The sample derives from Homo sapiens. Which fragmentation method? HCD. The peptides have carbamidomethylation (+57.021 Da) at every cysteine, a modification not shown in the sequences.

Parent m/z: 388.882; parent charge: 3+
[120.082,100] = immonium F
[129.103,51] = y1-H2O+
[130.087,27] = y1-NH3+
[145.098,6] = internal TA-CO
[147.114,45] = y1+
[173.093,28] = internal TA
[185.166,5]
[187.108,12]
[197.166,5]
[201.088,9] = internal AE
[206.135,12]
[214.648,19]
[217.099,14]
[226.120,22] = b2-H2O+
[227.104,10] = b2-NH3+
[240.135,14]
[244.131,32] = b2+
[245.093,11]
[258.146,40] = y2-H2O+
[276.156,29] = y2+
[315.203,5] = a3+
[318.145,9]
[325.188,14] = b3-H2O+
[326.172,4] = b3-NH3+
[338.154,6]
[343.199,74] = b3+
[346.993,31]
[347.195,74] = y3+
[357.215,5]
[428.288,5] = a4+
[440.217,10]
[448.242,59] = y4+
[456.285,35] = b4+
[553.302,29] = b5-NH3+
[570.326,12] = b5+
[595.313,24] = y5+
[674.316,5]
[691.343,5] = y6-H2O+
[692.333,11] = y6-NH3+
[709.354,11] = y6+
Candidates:
1. KDVINFTAEK (confident, 99%)
Modifications: none
Intensity explained: 83%
Taxon: Homo sapiens